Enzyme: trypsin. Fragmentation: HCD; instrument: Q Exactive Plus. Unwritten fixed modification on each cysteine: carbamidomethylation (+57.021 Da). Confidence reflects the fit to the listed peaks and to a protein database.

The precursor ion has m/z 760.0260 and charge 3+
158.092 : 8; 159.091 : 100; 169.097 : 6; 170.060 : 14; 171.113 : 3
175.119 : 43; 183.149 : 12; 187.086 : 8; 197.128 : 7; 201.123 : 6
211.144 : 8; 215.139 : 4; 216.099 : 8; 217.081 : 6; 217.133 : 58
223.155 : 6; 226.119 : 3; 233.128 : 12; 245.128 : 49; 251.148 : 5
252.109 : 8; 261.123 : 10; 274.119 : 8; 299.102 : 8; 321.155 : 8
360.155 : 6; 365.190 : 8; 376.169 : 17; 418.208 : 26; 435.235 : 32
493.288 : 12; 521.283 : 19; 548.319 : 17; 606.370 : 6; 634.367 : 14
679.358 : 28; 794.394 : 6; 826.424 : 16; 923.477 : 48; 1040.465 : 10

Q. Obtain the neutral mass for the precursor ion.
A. Take the m/z, subtract 1.00728, multiply what remains by 3, and you get 2277.056 Da.

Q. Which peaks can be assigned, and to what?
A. {"175.119": "y1 +R", "435.235": "y3 +PY", "548.319": "y4 +L", "679.358": "y5 +M", "826.424": "y6 +F", "923.477": "y7 +P", "171.113": "b2 +LG", "521.283": "b5 +VNH", "634.367": "b6 +I", "794.394": "b7 +C", "1040.465": "b9 +MD", "158.092": "y1-NH3", "321.155": "y2-NH3", "418.208": "y3-NH3", "493.288": "a5", "606.370": "a6", "183.149": "int LP-CO", "211.144": "int LP", "217.133": "int PF-CO", "223.155": "int HI-CO", "233.128": "int PY-CO", "245.128": "int PF", "251.148": "int HI", "252.109": "int NH", "261.123": "int PY", "365.190": "int NHI", "376.169": "int PFM", "159.091": "imm(W)"}

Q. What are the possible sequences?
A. LGVNHICMDWEPFMLPYR
How sure: 99%